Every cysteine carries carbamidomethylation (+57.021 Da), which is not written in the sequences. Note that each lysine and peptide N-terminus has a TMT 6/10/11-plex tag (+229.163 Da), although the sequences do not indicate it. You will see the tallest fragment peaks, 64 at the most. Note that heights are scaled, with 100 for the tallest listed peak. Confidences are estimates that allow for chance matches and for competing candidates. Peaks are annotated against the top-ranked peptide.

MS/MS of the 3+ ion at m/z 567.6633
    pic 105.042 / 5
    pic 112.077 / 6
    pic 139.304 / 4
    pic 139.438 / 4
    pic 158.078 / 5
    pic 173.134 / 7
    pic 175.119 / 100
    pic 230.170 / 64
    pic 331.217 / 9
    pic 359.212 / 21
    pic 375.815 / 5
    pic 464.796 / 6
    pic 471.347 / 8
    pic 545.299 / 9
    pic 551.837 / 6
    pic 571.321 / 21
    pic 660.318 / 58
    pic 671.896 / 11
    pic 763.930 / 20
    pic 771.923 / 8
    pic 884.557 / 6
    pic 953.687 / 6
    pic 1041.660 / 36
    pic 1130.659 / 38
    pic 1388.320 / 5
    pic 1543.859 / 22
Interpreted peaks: y1 +R (175.119), y5 (571.321), y6^2 +K (464.796), y7 +L (1041.660), b1 +E (359.212), b3 +WD (660.318), b5 +LK (1130.659), b9^2 (763.930), a1 (331.217), LK internal (471.347), intact tag (230.170)
Peptide: EWDLKPIADR (confidence 99%)
Elemental formula: C72[13C]8H127N17[15N]2O21; Calculated mass: 1699.9663 Da; Mass error: +1.0 ppm; Matched intensity: 78%; Cleavages seen: 5 of 9; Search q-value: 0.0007; Order not shown by the fragments: W2-D3, P6-D9

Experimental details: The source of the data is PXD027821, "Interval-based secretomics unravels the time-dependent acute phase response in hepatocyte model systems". The biological material was derived from Homo sapiens. Sample conditions: material: secretome (cell culture supernatant). The digest was prepared with trypsin. Instrument | Q Exactive.